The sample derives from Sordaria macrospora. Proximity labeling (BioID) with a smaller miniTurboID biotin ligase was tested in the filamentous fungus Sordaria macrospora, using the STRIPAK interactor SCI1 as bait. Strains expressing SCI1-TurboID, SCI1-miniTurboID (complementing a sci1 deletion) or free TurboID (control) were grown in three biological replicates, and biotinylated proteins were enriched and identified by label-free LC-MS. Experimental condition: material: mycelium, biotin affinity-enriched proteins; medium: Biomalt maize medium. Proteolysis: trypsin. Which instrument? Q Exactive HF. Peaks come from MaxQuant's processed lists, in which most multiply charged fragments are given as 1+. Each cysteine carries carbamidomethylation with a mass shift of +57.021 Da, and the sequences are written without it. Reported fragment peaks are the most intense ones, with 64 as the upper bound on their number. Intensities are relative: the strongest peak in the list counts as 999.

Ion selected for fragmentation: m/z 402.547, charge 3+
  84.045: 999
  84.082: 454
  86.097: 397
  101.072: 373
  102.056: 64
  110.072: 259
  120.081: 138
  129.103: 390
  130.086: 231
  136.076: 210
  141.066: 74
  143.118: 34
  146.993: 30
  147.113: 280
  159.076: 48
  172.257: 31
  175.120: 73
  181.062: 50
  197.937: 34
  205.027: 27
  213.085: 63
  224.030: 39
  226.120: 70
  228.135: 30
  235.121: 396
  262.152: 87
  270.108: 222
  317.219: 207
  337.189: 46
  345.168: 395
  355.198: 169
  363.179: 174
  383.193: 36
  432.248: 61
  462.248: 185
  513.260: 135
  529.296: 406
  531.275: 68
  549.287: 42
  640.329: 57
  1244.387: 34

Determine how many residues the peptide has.
11 residues.

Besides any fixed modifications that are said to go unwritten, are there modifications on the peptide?
Modifications to report: none.

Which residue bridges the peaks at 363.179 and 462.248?
The difference is 99.069, which corresponds to valine (V), residue mass 99.068.

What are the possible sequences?
  HPQVSQPDGLK, 0.99

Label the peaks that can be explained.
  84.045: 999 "Q-NH3 immonium"
  84.082: 454 "K-NH3 immonium"
  86.097: 397 "L/I immonium"
  101.072: 373 "Q immonium"
  102.056: 64 "n/a"
  110.072: 259 "H immonium"
  120.081: 138 "n/a"
  129.103: 390 "y1-H2O+"
  130.086: 231 "y1-NH3+"
  136.076: 210 "n/a"
  141.066: 74 "n/a"
  143.118: 34 "n/a"
  146.993: 30 "n/a"
  147.113: 280 "y1+"
  159.076: 48 "n/a"
  172.257: 31 "n/a"
  175.120: 73 "n/a"
  181.062: 50 "n/a"
  197.937: 34 "n/a"
  205.027: 27 "n/a"
  213.085: 63 "n/a"
  224.030: 39 "n/a"
  226.120: 70 "int PQ"
  228.135: 30 "int QV"
  235.121: 396 "b2+"
  262.152: 87 "n/a"
  270.108: 222 "int PDG"
  317.219: 207 "y3+"
  337.189: 46 "n/a"
  345.168: 395 "b3-H2O+"
  355.198: 169 "n/a"
  363.179: 174 "b3+"
  383.193: 36 "int PDGL"
  432.248: 61 "y4+"
  462.248: 185 "b4+"
  513.260: 135 "n/a"
  529.296: 406 "y5+"
  531.275: 68 "b5-H2O+"
  549.287: 42 "b5+"
  640.329: 57 "y6-NH3+"
  1244.387: 34 "n/a"

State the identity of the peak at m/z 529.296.
The m/z 529.296 peak is y5+, meaning the last 5 residues (PDGLK), charge 1+.